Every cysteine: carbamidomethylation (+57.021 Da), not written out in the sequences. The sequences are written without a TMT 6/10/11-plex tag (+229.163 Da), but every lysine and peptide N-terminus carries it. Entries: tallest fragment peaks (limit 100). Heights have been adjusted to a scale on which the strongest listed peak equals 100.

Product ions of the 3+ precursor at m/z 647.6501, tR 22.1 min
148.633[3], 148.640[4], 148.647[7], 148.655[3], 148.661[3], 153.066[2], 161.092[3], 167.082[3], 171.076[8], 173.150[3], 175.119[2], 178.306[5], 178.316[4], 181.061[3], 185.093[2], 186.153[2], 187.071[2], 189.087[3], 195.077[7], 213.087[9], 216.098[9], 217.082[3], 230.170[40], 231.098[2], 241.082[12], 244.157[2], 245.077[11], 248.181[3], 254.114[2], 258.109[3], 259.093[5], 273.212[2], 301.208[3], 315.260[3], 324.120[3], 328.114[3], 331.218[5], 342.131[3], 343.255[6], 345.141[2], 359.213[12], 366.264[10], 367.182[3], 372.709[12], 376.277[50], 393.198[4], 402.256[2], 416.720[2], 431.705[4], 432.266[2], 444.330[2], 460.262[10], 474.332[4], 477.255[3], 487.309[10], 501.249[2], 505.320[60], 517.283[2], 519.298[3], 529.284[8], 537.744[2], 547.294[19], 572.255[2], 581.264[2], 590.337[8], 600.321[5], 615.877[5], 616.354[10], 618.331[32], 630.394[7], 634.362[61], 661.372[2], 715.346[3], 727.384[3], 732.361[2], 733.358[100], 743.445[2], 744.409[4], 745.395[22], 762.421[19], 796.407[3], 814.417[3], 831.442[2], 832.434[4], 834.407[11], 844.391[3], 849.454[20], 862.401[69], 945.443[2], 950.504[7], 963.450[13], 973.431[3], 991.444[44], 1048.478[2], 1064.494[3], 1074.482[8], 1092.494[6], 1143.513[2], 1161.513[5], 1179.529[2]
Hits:
1. ETSADEETSQEEK | 0.99
Mods: only the fixed ones; Molecular formula: C73[13C]8H131N17[15N]2O35; Bond coverage: 12 of 12; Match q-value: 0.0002; Source protein: RRM domain-containing protein (AXX17_At2g31980, A0A178W0G5); Protein's organism: Arabidopsis thaliana; Precursor neutral mass: 1939.928 Da
Fragment ions: int TS-CO (161.092) | int TS-H2O (171.076) | int AD (187.071) | int TS (189.087) | int ET-H2O (213.087) | int SQ (216.098) | int DE-CO (217.082) | cleaved tag (230.170) | int ET (231.098) | int EE-H2O (241.082) | y2-H2O++ (244.157) | int DE (245.077) | int QE (258.109) | int EE (259.093) | a1 (331.218) | int SQE (345.141) | b1 (359.213) | y4-H2O++ (372.709) | y1 (376.277) | y5-NH3++ (416.720) | a2 (432.266) | b2 (460.262) | y2-H2O (487.309) | y2 (505.320) | a3 (519.298) | b3-H2O (529.284) | b3 (547.294) | a4 (590.337) | b4-H2O (600.321) | y3-H2O (616.354) | b4 (618.331) | y3 (634.362) | b5-H2O (715.346) | b5 (733.358) | y4-H2O (744.409) | y4-NH3 (745.395) | y4 (762.421) | y5-H2O (831.442) | y5-NH3 (832.434) | a6 (834.407) | b6-H2O (844.391) | y5 (849.454) | b6 (862.401) | y6 (950.504) | a7 (963.450) | b7-H2O (973.431) | b7 (991.444) | a8 (1064.494) | b8-H2O (1074.482) | b8 (1092.494) | b9-H2O (1161.513) | b9 (1179.529)

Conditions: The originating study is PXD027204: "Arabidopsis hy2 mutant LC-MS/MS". Sample source (organism): Arabidopsis thaliana. Experimental condition: strain: Col-4; material: seedlings; genotype: wild type; medium: half-strength Murashige and Skoog, 1% sucrose, agar; fraction: 5. Proteolysis: trypsin. Acquisition details: instrument Orbitrap Fusion Lumos, fragmentation HCD.